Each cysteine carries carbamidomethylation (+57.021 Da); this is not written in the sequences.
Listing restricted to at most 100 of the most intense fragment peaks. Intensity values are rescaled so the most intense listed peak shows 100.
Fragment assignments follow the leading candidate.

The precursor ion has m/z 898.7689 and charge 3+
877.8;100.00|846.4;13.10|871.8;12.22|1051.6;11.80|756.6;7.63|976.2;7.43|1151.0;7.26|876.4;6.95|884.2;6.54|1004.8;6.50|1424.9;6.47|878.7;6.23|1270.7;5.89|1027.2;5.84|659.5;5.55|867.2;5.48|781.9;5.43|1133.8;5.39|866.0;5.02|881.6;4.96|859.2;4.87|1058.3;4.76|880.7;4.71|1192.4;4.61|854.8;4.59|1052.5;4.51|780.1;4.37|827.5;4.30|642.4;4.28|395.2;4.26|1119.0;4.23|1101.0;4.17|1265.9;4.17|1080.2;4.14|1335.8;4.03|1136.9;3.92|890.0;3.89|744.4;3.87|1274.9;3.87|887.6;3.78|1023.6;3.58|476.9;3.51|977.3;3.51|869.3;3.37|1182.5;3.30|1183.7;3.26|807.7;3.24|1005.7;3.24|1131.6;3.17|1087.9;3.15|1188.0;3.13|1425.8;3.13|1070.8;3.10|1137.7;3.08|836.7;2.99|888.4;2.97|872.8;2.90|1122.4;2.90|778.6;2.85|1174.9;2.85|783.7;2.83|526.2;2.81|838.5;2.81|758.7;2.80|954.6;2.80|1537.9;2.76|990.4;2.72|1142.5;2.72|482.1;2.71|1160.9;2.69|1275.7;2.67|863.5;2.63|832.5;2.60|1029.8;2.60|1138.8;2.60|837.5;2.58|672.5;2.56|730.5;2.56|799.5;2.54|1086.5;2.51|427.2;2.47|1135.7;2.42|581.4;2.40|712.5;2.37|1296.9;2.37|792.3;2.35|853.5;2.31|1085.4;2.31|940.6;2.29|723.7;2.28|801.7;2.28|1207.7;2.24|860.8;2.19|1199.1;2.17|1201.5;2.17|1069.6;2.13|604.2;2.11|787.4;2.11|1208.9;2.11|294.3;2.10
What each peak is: 294.3 = y2 +FK | 581.4 = y5 +GET | 1004.8 = y8 +LM[Oxidation]Y | 1270.7 = y10 +HE | 871.8 = y14²⁺ | 642.4 = b6 | 756.6 = b7 +N | 853.5 = b8 +P | 1051.6 = b10 +VV | 1424.9 = b13 +MLE | 846.4 = b15²⁺ +HE | 1005.7 = y8 isotope | 1052.5 = b10 isotope | 1425.8 = b13 isotope
Proposed sequence: AAIRDDNPVVMLEHELM[Oxidation]YGETFK [almost certain]
Mods: oxidation on M17 | Chemical formula: C118H184N30O38S2 | Precursor mass error: +0.7 ppm | Cleavages seen: 9 of 22 | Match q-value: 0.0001 | From protein: Pyruvate dehydrogenase E1 component subunit beta (Tb03.30P12.440, Q57ZD2) | Residues: 179-201 | Neutral mass: 2693.285 Da | Order not shown by the fragments: A1-D6, M11-E13, H14-E15, L16-Y18, G19-T21, F22-K23

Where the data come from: Species sampled: Trypanosoma brucei brucei TREU927. Affinity-purified small subunit assembly intermediate of the Trypanosoma brucei mitochondrial ribosome was analysed by LC-MS/MS to inventory mitoribosomal proteins and maturation factors. The inventory supported a cryo-EM structure. No comparison groups are designed. Recorded for this sample: strain: TREU927; material: affinity-purified mitoribosomal small subunit assembly intermediate. Digestion was done with trypsin. These spectra were measured on LTQ Orbitrap Elite. Fragment tolerance: 0.5 m/z.